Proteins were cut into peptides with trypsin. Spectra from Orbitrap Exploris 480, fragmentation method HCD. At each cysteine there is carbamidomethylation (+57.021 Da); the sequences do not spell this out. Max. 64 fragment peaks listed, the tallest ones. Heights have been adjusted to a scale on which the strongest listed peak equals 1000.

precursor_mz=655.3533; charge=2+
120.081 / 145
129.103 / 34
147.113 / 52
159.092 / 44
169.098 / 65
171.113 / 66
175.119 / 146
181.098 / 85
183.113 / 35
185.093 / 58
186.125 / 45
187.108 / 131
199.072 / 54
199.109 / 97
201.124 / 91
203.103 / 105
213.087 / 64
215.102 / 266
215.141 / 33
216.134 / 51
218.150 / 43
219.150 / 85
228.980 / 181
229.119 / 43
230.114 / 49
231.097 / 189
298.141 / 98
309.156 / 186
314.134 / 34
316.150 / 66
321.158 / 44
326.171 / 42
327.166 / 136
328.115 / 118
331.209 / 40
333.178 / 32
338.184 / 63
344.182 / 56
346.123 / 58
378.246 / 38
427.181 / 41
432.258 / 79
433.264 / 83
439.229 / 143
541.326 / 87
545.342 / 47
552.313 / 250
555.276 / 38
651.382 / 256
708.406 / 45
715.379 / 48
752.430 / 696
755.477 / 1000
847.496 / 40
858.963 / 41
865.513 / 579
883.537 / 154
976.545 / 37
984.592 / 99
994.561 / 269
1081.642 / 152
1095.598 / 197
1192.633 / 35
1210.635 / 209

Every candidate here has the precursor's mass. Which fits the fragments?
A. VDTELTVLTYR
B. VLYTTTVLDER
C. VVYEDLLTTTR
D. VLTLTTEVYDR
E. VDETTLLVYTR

A, i.e. VDTELTVLTYR. Totals of matched b and y ions: 13 for A, 2 for B, 2 for C, 2 for D and 8 for E.

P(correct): 0.99
Peak assignments: 175.119 y1, 183.113 int. TV-H2O, 187.108 a2, 201.124 int. TV, 203.103 int. TE-CO, 213.087 int. TE-H2O, 215.102 b2, 215.141 int. LT, 231.097 int. TE, 298.141 b3-H2O, 316.150 b3, 321.158 y2-NH3, 326.171 int. TEL-H2O, 328.115 int. DTE-H2O, 338.184 y2, 344.182 int. TEL, 346.123 int. DTE, 427.181 b4-H2O, 433.264 y7(2+), 439.229 y3, 552.313 y4, 651.382 y5, 752.430 y6, 847.496 y7-H2O, 865.513 y7, 976.545 y8-H2O, 994.561 y8, 1095.598 y9, 1192.633 y10-H2O, 1210.635 y10